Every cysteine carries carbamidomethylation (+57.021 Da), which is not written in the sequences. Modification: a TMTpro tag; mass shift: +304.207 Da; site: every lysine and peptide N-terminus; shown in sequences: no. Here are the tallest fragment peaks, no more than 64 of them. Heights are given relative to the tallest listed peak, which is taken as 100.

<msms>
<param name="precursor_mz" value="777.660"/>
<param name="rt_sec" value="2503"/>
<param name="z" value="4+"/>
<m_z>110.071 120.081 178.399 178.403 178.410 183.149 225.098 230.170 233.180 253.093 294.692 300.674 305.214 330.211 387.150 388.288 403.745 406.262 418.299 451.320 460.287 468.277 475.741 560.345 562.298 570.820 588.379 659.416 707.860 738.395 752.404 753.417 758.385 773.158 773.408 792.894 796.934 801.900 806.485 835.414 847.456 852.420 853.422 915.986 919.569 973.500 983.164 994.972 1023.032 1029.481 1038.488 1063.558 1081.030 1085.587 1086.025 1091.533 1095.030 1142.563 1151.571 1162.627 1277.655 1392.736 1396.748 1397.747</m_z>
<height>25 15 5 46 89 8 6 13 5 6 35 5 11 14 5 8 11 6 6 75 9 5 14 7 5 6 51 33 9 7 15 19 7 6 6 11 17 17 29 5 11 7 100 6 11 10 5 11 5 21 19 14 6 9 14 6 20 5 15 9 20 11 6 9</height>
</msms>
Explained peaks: 451.320 y1, 588.379 y2, 294.692 y2(2+), 659.416 y3, 330.211 y3(2+), 806.485 y4, 403.745 y4(2+), 919.569 y5, 460.287 y5(2+), 560.345 y7(2+), 753.417 y11(2+), 796.934 y12(2+), 847.456 y13(2+), 915.986 y14(2+), 973.500 y15(2+), 1023.032 y16(2+), 752.404 y18(3+), 406.262 b1, 738.395 b5, 853.422 b6, 1063.558 b8, 1162.627 b9, 1277.655 b10, 707.860 b11(2+), 758.385 b12(2+), 801.900 b13(2+), 994.972 b17(2+), 1038.488 b18(2+), 1095.030 b19(2+), 1151.571 b20(2+), 835.414 b6-H2O, 792.894 b13-H2O(2+), 1029.481 b18-H2O(2+), 1086.025 b19-H2O(2+), 1142.563 b20-H2O(2+), 773.158 precursor-H2O(4+), 773.408 precursor-NH3(4+), 225.098 int. DH-CO, 253.093 int. DH, 387.150 int. PSSD, 562.298 int. PLVDH, 110.071 immonium H, 120.081 immonium F, 305.214 whole tag
Best match: TGSSTDPLVDHTSPSSDSLLFAHK (99%)
Modifications: only the fixed ones | Molecular formula: C123[13C]14H217N31[15N]4O46 | Theoretical neutral mass: 3106.6068 Da | Backbone bonds with an ion: 16 of 23 | Taxon: Homo sapiens

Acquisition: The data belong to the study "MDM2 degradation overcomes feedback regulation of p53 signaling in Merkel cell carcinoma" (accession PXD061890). The biological material was derived from Homo sapiens. Proteins were subjected to digestion with trypsin. Setup: Orbitrap Fusion Lumos, HCD.